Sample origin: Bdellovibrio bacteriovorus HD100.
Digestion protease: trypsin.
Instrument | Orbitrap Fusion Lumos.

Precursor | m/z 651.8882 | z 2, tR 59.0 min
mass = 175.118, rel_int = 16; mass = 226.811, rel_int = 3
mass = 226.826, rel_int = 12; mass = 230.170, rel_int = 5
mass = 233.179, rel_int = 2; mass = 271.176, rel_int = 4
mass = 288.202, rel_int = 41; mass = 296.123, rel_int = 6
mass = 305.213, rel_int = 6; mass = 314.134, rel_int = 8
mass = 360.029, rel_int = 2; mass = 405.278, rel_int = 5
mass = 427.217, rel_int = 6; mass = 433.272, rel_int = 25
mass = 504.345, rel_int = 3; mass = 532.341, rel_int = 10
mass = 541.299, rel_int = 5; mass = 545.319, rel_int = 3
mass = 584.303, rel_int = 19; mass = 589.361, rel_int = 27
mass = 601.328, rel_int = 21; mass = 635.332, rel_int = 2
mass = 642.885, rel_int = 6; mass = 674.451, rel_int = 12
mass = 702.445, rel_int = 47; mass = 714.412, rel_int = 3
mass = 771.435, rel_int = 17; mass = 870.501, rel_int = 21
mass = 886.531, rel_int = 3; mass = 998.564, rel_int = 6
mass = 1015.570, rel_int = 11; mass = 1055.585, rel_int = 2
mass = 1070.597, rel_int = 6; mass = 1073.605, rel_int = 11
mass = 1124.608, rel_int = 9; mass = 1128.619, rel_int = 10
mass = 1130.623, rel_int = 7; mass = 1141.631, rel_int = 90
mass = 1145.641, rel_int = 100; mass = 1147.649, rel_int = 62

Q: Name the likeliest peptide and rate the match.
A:
- [+304.2071]-QVGIPSELR (prob. 99%)

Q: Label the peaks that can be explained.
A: y1 = 175.118, y2-NH3 = 271.176, y2 = 288.202, internal PSE-H2O = 296.123, tag ion = 305.213, internal PSE = 314.134, a1 = 405.278, internal IPSE = 427.217, b1 = 433.272, a2 = 504.345, b2 = 532.341, y5-NH3 = 584.303, b3 = 589.361, y5 = 601.328, p-H2O++ = 642.885, a4 = 674.451, b4 = 702.445, y6 = 714.412, y7 = 771.435, y8 = 870.501, b6 = 886.531, b7 = 1015.570